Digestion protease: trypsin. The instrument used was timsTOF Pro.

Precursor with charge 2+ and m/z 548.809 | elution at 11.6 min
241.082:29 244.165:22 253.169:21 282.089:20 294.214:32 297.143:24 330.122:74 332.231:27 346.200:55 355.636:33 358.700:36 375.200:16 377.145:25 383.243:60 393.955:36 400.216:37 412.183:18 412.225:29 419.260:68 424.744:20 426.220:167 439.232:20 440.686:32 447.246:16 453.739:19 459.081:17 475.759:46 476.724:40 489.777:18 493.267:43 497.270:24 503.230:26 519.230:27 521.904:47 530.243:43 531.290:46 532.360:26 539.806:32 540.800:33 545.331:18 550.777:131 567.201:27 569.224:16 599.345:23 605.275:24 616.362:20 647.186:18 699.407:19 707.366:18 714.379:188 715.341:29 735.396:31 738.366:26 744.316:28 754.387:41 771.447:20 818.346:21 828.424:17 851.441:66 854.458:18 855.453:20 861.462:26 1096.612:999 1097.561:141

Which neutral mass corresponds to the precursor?
1095.603 Da, from (m/z − 1.00728) × 2.

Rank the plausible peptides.
LRSEIDHVK
How sure: high

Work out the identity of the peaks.
1096.61 [precursor] | 714.38 [b(6)] | 426.22 [b(7)++] | 851.44 [b(7)] | 383.24 [y(3)] | 475.76 [b(8)++] | 539.81 [precursor-H2O++] | 599.35 [b(5)] | 253.17 [b(2)-NH3]

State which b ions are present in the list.
b5, b6, b7 and b8.

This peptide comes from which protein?
Keratin, type II cytoskeletal 6A (KRT6A, P02538, Homo sapiens), residues 391 to 399; the same sequence is also encoded elsewhere (other genes: 1).